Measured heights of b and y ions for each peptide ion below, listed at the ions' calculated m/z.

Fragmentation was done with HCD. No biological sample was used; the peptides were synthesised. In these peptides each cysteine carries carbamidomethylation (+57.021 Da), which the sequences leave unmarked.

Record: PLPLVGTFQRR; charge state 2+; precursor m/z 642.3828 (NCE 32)
175.119: 20 y(1)
211.144: 21 b(2)
308.197: 3 b(3)
421.281: 4 b(4)
432.246: 2 y(7)++
520.349: 1 b(5)
537.314: 100 y(9)++
593.856: 12 y(10)++
707.395: 2 y(5)
764.416: 6 y(6)
863.485: 4 y(7)
976.569: 1 y(8)
1073.621: 9 y(9)
1109.647: 5 b(10)

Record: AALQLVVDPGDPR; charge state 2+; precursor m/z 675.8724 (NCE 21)
143.081: 2 b(2)
256.166: 15 b(3)
272.172: 100 y(2)
384.224: 33 b(4)
387.199: 2 y(3)
444.220: 2 y(4)
497.308: 52 b(5)
541.273: 73 y(5)
548.293: 18 y(10)++
596.377: 63 b(6)
604.835: 14 y(11)++
656.300: 52 y(6)
695.445: 30 b(7)
755.368: 77 y(7)
810.472: 19 b(8)
854.437: 54 y(8)
967.521: 28 y(9)
1079.573: 11 b(11)
1095.579: 5 y(10)

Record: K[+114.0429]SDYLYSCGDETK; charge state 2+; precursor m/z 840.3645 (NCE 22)
147.113: 5 y(1)
248.160: 20 y(2)
330.177: 24 b(2)
377.203: 12 y(3)
445.204: 23 b(3)
549.251: 14 y(5)
608.267: 39 b(4)
709.282: 22 y(6)
721.352: 64 b(5)
767.312: 6 b(12)++
796.314: 84 y(7)
884.415: 51 b(6)
959.378: 100 y(8)
971.447: 15 b(7)
1072.462: 53 y(9)
1131.478: 11 b(8)
1235.525: 41 y(10)
1303.526: 10 b(10)
1350.552: 58 y(11)
1432.568: 15 b(11)
1437.584: 18 y(12)

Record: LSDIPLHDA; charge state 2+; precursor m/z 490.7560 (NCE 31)
201.123: 26 b(2)
276.642: 5 y(5)++
316.150: 40 b(3)
342.141: 64 y(3)
455.225: 11 y(4)
552.278: 100 y(5)
665.362: 23 y(6)
780.389: 17 y(7)
867.421: 33 y(8)

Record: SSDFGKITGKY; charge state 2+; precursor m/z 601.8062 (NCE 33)
175.071: 64 b(2)
182.081: 35 y(1)
290.098: 100 b(3)
310.176: 25 y(2)
355.216: 2 y(6)++
367.198: 26 y(3)
383.727: 3 y(7)++
437.167: 13 b(4)
457.261: 45 y(8)++
468.245: 44 y(4)
494.188: 15 b(5)
511.269: 9 b(10)++
514.774: 27 y(9)++
558.290: 32 y(10)++
581.329: 31 y(5)
622.283: 12 b(6)
709.424: 16 y(6)
735.367: 36 b(7)
766.446: 88 y(7)
836.415: 21 b(8)
893.436: 16 b(9)
913.514: 47 y(8)
1021.531: 10 b(10)
1028.541: 48 y(9)
1115.573: 5 y(10)